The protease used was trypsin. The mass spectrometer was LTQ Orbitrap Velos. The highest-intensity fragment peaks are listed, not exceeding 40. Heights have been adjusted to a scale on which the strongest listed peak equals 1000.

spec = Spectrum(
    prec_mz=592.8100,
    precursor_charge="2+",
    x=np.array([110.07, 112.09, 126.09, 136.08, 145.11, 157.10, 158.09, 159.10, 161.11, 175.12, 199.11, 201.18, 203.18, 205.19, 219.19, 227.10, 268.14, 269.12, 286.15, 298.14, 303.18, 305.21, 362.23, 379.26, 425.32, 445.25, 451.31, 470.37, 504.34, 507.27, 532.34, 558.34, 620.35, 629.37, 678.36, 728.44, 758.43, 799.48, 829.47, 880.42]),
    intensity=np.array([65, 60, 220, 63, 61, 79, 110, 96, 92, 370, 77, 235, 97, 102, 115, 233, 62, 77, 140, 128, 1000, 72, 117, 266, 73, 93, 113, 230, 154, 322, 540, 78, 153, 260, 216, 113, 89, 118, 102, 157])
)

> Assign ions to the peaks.
112.09 imm(R-NH3)
158.09 y1-NH3
175.12 y1
286.15 y2-NH3
303.18 y2
507.27 b2
620.35 b3
678.36 y5

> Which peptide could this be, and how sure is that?
#1 [+304.2054]-SDLFDQR | near certain, 98%

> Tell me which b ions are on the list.
b2 and b3.